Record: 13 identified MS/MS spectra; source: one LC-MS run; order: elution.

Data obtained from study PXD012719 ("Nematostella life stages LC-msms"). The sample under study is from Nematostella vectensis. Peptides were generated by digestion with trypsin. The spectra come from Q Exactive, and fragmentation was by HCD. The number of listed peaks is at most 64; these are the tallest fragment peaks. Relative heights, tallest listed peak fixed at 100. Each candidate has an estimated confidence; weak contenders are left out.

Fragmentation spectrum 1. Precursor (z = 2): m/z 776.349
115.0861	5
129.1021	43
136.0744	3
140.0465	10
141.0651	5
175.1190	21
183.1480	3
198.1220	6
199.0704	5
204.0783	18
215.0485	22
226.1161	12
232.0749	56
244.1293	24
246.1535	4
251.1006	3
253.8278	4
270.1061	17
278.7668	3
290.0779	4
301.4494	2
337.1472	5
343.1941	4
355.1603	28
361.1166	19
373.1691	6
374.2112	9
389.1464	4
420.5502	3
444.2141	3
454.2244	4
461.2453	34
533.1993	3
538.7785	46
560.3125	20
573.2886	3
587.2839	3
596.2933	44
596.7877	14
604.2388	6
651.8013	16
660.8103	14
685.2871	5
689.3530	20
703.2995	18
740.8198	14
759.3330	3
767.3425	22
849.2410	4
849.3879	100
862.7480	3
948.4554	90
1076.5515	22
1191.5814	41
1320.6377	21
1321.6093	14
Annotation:
y1+: 175.1190
a2+: 204.0783
b2+: 232.0749
int. DK: 244.1293
y2+: 246.1535
int. C(+57.02)E: 290.0779
int. DKV: 343.1941
int. EDK-H2O: 355.1603
b3+: 361.1166
int. EDK: 373.1691
y4+: 374.2112
int. VC(+57.02)E: 389.1464
y5-NH3+: 444.2141
y5+: 461.2453
int. C(+57.02)EDK: 533.1993
y10++: 538.7785
y6+: 560.3125
y11-H2O++: 587.2839
y11++: 596.2933
b5+: 604.2388
y12-H2O++: 651.8013
y12++: 660.8103
b6-H2O+: 685.2871
y7+: 689.3530
b6+: 703.2995
y13++: 740.8198
prec-H2O++: 767.3425
y8+: 849.3879
y9+: 948.4554
y10+: 1076.5515
y11+: 1191.5814
y12+: 1320.6377
Proposed peptide: AC(+57.02)EDKVC(+57.02)EVSGAAR - 0.99
PTMs: carbamidomethylation on C2 and carbamidomethylation on C7
Elemental formula: C60H102N20O24S2
Cleavages seen: 12 of 13
Order not shown by the fragments: G11-A12

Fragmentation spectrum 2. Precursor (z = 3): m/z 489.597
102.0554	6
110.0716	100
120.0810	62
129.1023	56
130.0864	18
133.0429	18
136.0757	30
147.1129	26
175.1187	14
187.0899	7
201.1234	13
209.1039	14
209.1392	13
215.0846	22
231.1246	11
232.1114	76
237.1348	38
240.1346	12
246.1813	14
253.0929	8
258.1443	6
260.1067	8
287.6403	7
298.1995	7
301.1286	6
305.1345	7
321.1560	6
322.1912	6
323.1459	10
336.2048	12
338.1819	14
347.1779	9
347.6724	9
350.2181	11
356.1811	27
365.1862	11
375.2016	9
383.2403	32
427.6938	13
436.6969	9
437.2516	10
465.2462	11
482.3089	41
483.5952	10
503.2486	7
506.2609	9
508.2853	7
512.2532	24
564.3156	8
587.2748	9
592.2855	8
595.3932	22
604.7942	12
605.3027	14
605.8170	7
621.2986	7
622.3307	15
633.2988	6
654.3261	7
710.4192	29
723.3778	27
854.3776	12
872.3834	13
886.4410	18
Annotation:
a1+: 102.0554
imm H: 110.0716
imm F: 120.0810
y1-H2O+: 129.1023
y1-NH3+: 130.0864
y1+: 147.1129
b2-H2O+: 240.1346
y2+: 246.1813
b2+: 258.1443
y5++: 298.1995
int. VHV: 336.2048
int. IVH: 350.2181
y3+: 383.2403
b8-H2O++: 427.6938
b8++: 436.6969
int. DIVH: 465.2462
y4+: 482.3089
prec-H2O+++: 483.5952
b6-H2O+: 592.2855
y5+: 595.3932
y6+: 710.4192
b8-H2O+: 854.3776
b8+: 872.3834
Proposed peptide: EKHAGSFDIVHVK - 0.99
PTMs: none
Elemental formula: C66H103N19O19
Cleavages seen: 7 of 12
Order not shown by the fragments: E1-K2, H3-F7

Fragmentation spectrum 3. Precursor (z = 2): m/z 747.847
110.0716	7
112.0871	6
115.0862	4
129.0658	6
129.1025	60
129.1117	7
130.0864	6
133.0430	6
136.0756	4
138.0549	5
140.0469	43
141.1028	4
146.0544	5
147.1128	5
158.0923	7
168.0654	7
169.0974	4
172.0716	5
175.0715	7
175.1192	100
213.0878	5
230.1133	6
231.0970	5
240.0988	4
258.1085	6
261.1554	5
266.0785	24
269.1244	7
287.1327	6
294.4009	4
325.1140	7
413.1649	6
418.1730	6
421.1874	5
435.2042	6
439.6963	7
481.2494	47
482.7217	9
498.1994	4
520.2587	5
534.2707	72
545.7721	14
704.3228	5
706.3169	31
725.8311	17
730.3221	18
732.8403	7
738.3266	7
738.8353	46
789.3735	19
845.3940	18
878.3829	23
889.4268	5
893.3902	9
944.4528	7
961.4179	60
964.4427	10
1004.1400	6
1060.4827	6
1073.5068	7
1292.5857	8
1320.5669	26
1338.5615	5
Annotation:
imm R-NH3: 112.0871
imm R: 129.1117
y1-NH3+: 158.0923
b2+: 175.0715
y1+: 175.1192
int. TE-H2O: 213.0878
int. TE: 231.0970
b3-H2O+: 258.1085
y2-NH3+: 287.1327
y3-NH3+: 418.1730
y3+: 435.2042
y8++: 481.2494
y4+: 534.2707
y9++: 545.7721
y12++: 704.3228
y6+: 706.3169
prec-H2O++: 738.8353
b7+: 789.3735
y7-NH3+: 845.3940
y8-NH3+: 944.4528
b9+: 961.4179
b10+: 1060.4827
y9-NH3+: 1073.5068
a12+: 1292.5857
b12+: 1320.5669
Proposed peptide: SSTEEVRGDVMER - 0.99
PTMs: none
Elemental formula: C58H99N19O25S
Cleavages seen: 8 of 12
Order not shown by the fragments: T3-E4, V6-R7, G8-D9, M11-E12

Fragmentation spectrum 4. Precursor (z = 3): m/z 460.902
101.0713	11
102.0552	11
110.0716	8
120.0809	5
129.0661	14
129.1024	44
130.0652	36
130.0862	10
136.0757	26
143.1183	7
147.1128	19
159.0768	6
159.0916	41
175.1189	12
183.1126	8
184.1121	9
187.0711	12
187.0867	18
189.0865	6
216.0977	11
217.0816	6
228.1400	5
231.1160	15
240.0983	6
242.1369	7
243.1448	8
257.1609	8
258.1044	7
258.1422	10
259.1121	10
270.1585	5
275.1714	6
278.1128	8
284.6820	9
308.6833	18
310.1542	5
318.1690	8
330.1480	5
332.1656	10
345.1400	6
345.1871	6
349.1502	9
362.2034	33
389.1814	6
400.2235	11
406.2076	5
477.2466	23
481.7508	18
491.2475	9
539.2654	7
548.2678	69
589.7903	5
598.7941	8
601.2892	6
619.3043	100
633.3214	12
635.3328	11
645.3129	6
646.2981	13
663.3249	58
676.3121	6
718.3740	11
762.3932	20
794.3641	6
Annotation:
imm Q: 101.0713
imm E: 102.0552
int. AG: 129.0661
y1-H2O+: 129.1024
y1-NH3+: 130.0862
imm Y: 136.0757
y1+: 147.1128
int. GE-CO: 159.0768
imm W: 159.0916
int. GE: 187.0711
int. ES-CO: 189.0865
int. SQ: 216.0977
int. ES: 217.0816
b2+: 243.1448
y2-H2O+: 257.1609
y2-NH3+: 258.1422
y2+: 275.1714
int. NY: 278.1128
y6++: 310.1542
b5++: 332.1656
int. ESQ: 345.1400
int. NYA: 349.1502
y3+: 362.2034
b3-NH3+: 389.1814
b3+: 406.2076
b4+: 477.2466
y4+: 491.2475
y5+: 548.2678
y6-H2O+: 601.2892
y6+: 619.3043
a5+: 635.3328
b5-H2O+: 645.3129
b5-NH3+: 646.2981
b5+: 663.3249
y7+: 718.3740
b6+: 762.3932
Proposed peptide: KNYAWVAGESQK - 0.99
PTMs: none
Elemental formula: C62H93N17O19
Cleavages seen: 10 of 11
Order not shown by the fragments: K1-N2

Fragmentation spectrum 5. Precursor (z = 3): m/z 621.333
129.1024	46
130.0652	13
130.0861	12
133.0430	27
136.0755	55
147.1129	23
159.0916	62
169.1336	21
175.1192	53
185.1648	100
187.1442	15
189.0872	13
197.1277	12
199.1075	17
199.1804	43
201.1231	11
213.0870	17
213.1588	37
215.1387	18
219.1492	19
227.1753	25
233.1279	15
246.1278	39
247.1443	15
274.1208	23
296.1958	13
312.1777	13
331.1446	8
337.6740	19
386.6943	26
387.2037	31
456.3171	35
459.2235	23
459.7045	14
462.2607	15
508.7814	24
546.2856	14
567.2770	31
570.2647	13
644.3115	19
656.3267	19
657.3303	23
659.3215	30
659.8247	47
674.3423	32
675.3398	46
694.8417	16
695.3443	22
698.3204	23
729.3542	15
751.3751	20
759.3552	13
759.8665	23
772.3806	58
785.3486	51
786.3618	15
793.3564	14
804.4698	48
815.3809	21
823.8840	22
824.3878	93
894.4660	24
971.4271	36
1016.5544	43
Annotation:
y1-H2O+: 129.1024
y1-NH3+: 130.0861
imm C(cam): 133.0430
y1+: 147.1129
a2+: 199.1804
b2+: 227.1753
b3+: 387.2037
y4+: 456.3171
y9++: 508.7814
b13-H2O++: 694.8417
b13-H2O++ iso1: 695.3443
y7+: 804.4698
y9+: 1016.5544
Proposed peptide: ILC(+57.02)LGTSTPDPNHPLVK - 0.90
PTMs: carbamidomethylation on C3
Elemental formula: C82H136N22O25S
Cleavages seen: 6 of 16
Order not shown by the fragments: L4-T8, P9-D10, P11-H13, P14-V16

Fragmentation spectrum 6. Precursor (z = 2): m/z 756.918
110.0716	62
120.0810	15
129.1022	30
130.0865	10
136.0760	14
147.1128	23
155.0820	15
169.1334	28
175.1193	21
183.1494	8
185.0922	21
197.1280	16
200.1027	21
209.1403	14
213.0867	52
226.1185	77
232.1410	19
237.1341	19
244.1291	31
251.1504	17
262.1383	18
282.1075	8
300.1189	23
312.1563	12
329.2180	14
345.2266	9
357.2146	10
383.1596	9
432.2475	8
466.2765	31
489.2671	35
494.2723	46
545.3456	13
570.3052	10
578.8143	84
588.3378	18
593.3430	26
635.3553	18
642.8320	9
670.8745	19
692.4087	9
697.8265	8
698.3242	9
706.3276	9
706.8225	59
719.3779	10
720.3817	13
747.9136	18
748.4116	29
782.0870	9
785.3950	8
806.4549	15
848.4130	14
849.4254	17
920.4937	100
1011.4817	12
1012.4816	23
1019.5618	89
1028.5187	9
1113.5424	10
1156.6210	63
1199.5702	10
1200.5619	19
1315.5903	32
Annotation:
imm H: 110.0716
imm F: 120.0810
b2-H2O+: 155.0820
y1+: 175.1193
int. HV-CO: 209.1403
b3-H2O+: 226.1185
y2+: 232.1410
int. HV: 237.1341
b3+: 244.1291
int. LH: 251.1504
a4+: 329.2180
y3+: 345.2266
b4+: 357.2146
a5+: 466.2765
b5+: 494.2723
y5+: 545.3456
y10-NH3++: 570.3052
y10++: 578.8143
b6+: 593.3430
y11++: 635.3553
y12++: 670.8745
y6+: 692.4087
prec-H2O++: 747.9136
prec-NH3++: 748.4116
y7+: 806.4549
y8+: 920.4937
y9+: 1019.5618
y10+: 1156.6210
Proposed peptide: ATALHVNNFSLLGR - 0.99
PTMs: none
Elemental formula: C67H109N21O19
Cleavages seen: 11 of 13
Order not shown by the fragments: A1-T2, S10-L11

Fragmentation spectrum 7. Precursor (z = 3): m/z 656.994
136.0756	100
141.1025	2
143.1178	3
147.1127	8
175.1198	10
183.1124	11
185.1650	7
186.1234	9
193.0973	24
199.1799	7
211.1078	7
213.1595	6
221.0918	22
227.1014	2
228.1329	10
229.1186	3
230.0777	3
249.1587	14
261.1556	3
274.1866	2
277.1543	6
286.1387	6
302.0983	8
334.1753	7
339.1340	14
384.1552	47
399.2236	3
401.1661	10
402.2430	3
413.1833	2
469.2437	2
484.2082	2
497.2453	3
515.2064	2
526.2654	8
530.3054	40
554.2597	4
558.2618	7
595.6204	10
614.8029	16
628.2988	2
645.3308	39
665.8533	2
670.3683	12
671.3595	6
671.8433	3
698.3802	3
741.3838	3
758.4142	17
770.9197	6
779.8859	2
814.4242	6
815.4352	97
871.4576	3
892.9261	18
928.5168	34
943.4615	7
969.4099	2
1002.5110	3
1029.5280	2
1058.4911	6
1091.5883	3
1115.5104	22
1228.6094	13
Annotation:
y1+: 147.1127
b2-NH3+: 211.1078
b2+: 228.1329
y11++: 558.2618
y12++: 614.8029
b6+: 628.2988
y6+: 698.3802
b7+: 741.3838
y9+: 943.4615
y10+: 1058.4911
y11+: 1115.5104
y12+: 1228.6094
Proposed peptide: LNDGEVIIGDGGMTHALEK - 0.90
PTMs: none
Elemental formula: C83H137N23O30S
Cleavages seen: 8 of 18
Order not shown by the fragments: L1-N2, D3-V6, G11-M13, T14-E18
Probable co-eluting peptide: GYYLGIDGAQVR (2+, m/z 656.34): y1+ 175.1198, b2+ 221.0918, y2+ 274.1866, b3+ 384.1552, y3+ 402.2430, y5+ 530.3054, b5+ 554.2597, y6+ 645.3308, y7+ 758.4142, y8+ 815.4352, y9+ 928.5168, y10+ 1091.5883

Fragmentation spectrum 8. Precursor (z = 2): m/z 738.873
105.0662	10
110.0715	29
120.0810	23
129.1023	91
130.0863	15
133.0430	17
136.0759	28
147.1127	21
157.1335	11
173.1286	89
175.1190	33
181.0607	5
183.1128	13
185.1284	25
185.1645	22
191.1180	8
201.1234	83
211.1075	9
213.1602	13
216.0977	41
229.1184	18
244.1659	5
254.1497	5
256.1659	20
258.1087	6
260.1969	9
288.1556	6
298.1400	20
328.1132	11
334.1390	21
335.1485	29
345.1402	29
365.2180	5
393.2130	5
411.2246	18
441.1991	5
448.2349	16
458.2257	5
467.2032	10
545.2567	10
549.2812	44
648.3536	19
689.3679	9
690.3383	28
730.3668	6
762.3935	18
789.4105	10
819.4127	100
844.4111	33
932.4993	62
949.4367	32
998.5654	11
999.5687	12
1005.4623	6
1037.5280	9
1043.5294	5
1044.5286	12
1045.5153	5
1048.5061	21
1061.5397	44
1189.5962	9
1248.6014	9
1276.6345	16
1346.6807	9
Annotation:
imm C(cam): 133.0430
a2+: 173.1286
y1+: 175.1190
b2-H2O+: 183.1128
b2+: 201.1234
int. SQ: 216.0977
int. QE: 258.1087
b3+: 288.1556
y2+: 335.1485
int. SQE: 345.1402
y3+: 448.2349
int. LSQE: 458.2257
b5+: 545.2567
y4+: 549.2812
y5+: 648.3536
prec-NH3++: 730.3668
y6+: 762.3935
y7+: 819.4127
y8+: 932.4993
y9-H2O+: 1043.5294
y9+: 1061.5397
y10+: 1189.5962
y11+: 1276.6345
Proposed peptide: SLSQELGNVTIC(+57.02)R - 0.90
PTMs: carbamidomethylation on C12
Elemental formula: C60H105N19O22S
Cleavages seen: 11 of 12
Order not shown by the fragments: S1-L2

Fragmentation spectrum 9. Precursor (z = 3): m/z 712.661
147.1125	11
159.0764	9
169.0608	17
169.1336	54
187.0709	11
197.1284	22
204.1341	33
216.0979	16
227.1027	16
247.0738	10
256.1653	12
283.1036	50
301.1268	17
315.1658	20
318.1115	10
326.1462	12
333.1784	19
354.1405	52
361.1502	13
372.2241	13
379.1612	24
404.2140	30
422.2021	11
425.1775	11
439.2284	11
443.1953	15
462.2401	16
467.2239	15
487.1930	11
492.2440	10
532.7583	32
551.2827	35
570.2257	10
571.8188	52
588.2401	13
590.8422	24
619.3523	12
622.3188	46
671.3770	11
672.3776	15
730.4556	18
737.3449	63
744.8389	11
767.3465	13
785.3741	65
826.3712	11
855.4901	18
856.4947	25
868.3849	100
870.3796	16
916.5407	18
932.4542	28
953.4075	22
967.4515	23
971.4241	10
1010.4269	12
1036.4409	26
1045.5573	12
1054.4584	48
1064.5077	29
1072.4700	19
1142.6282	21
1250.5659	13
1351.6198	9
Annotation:
y1+: 147.1125
a2+: 159.0764
b2-H2O+: 169.0608
int. PV-CO: 169.1336
b2+: 187.0709
int. PV: 197.1284
y2+: 204.1341
int. MD: 247.0738
b3-H2O+: 283.1036
int. YH: 301.1268
y3-H2O+: 315.1658
int. MDA: 318.1115
y3+: 333.1784
b4-H2O+: 354.1405
y4+: 404.2140
int. HGET: 425.1775
int. PVMD: 443.1953
b5-H2O+: 467.2239
int. YHGE: 487.1930
y10++: 532.7583
y5+: 551.2827
y6+: 622.3188
y7+: 737.3449
y14++: 744.8389
b7-H2O+: 767.3465
y15++: 826.3712
y8+: 868.3849
b9-H2O+: 953.4075
y9+: 967.4515
b9+: 971.4241
b10-H2O+: 1054.4584
y10+: 1064.5077
b10+: 1072.4700
y13+: 1351.6198
Proposed peptide: EGNAIYHGETPVMDAFAEGK - 0.99
PTMs: none
Elemental formula: C93H138N24O32S
Cleavages seen: 15 of 19
Order not shown by the fragments: E1-G2, N3-I5, G8-E9

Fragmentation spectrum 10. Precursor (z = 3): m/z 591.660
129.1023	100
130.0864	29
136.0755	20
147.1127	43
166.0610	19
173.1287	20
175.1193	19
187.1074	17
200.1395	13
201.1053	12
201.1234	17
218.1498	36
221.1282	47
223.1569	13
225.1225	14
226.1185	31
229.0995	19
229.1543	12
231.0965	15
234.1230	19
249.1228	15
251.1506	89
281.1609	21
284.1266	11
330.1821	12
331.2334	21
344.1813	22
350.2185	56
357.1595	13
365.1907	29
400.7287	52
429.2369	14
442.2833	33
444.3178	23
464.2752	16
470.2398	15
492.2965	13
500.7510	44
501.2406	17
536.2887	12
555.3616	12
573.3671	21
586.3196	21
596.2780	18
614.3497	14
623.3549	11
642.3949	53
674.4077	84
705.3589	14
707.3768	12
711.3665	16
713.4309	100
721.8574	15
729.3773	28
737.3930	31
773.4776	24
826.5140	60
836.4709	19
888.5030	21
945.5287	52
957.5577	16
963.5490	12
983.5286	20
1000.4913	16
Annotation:
y1-H2O+: 129.1023
y1-NH3+: 130.0864
y1+: 147.1127
y2-H2O+: 200.1395
y2-NH3+: 201.1234
y2+: 218.1498
b2-H2O+: 225.1225
y3+: 331.2334
int. TEL: 344.1813
b6++: 365.1907
y4+: 444.3178
b9++: 500.7510
b5+: 614.3497
y6+: 674.4077
b6-H2O+: 711.3665
b6+: 729.3773
y7+: 773.4776
y8+: 888.5030
y9+: 945.5287
b9+: 1000.4913
Proposed peptide: (+42.01)-SLKKDDVGDVTELLAK - 0.99
PTMs: acetylation on the N-terminus
Elemental formula: C77H133N19O28
Cleavages seen: 10 of 15
Order not shown by the fragments: S1-D5, T11-E12

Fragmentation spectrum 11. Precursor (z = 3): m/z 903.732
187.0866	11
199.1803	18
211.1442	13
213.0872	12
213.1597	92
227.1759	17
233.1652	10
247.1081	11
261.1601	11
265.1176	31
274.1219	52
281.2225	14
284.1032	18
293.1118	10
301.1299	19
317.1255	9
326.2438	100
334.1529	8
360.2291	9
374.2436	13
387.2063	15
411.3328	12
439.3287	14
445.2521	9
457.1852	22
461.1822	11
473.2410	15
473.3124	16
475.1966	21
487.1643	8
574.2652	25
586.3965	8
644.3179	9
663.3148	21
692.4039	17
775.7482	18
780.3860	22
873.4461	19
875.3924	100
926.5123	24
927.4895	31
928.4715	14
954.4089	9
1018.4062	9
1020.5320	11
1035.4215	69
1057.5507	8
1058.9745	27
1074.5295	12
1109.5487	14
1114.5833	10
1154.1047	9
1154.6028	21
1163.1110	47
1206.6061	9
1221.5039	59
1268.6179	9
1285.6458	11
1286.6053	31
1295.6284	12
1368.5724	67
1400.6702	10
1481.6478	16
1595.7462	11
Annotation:
a2+: 265.1176
b2+: 293.1118
b3-H2O+: 461.1822
y7+: 780.3860
y18++: 1058.9745
y9+: 1074.5295
y11+: 1286.6053
Proposed peptide: EYWNPLFDDENPDFFGADDFKK - 0.90
PTMs: none
Elemental formula: C127H165N27O40
Cleavages seen: 5 of 21
Order not shown by the fragments: E1-Y2, W3-N4, P5-N11, P12-D13, G16-K22
Probable co-eluting peptide: LVLIFWC(+57.02)PDNC(+57.02)EIK (2+, m/z 903.95): b2+ 213.1597, b3+ 326.2438, b4+ 439.3287, b5+ 586.3965, y5+ 663.3148, y7+ 875.3924, y8+ 1035.4215, y9+ 1221.5039, y10+ 1368.5724, y11+ 1481.6478

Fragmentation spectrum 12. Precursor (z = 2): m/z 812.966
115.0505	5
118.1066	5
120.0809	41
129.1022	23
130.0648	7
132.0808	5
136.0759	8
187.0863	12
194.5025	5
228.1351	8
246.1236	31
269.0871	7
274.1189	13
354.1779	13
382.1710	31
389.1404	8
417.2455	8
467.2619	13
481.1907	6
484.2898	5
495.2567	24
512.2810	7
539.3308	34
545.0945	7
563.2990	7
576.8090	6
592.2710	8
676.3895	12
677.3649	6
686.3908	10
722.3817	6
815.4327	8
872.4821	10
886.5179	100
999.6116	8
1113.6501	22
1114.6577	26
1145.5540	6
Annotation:
b2+: 115.0505
y1-H2O+: 129.1022
b3+: 228.1351
b5-NH3+: 382.1710
a6+: 484.2898
b6-NH3+: 495.2567
b6+: 512.2810
y5+: 563.2990
y6+: 676.3895
b8-NH3+: 722.3817
y8+: 886.5179
y9+: 999.6116
y10+: 1113.6501
y10+ iso1: 1114.6577
Proposed peptide: GGIGNINIPILSDLTK - 0.90
PTMs: none
Elemental formula: C72H125N19O23
Cleavages seen: 7 of 15
Order not shown by the fragments: G4-I6, P9-I10, S12-K16

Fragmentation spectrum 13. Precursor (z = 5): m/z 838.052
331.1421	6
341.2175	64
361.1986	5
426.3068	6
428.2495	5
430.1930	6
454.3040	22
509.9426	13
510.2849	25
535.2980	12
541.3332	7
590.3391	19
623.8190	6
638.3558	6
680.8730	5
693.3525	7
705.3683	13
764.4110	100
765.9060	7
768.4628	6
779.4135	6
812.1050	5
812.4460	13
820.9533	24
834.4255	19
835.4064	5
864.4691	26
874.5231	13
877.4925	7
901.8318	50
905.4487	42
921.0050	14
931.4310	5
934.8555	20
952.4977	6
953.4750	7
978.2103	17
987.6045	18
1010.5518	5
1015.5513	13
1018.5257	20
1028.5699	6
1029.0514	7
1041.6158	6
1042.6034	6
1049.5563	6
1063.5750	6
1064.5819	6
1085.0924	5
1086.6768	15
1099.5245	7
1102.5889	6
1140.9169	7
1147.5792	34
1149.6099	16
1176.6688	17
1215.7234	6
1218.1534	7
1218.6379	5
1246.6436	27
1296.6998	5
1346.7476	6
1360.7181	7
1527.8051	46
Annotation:
b3+: 341.2175
y2+: 361.1986
a4+: 426.3068
int. NIIS: 428.2495
int. SNLD: 430.1930
b4+: 454.3040
y13+++: 509.9426
b5+: 541.3332
y4+: 590.3391
y10++: 623.8190
b6-NH3+: 638.3558
y5+: 705.3683
y13++: 764.4110
b7+: 768.4628
y21+++: 812.1050
y14-NH3++: 812.4460
y14++: 820.9533
y15++: 877.4925
y24+++: 901.8318
y7+: 905.4487
y16++: 921.0050
y25+++: 934.8555
y27+++: 1015.5513
y8+: 1018.5257
y18++: 1028.5699
y19++: 1085.0924
y9+: 1147.5792
y10+: 1246.6436
y13+: 1527.8051
Proposed peptide: LNIISNLDC(+57.02)VNQVIGVHQLSQSLLPAIVELAEDTKWR - 0.99
PTMs: carbamidomethylation on C9
Elemental formula: C185H305N51O57S
Cleavages seen: 21 of 36
Order not shown by the fragments: L1-I3, N6-L7, D8-V10, N11-Q12, I14-V16, H17-Q18, S20-Q21, P25-I27, A31-E32, T34-K35, W36-R37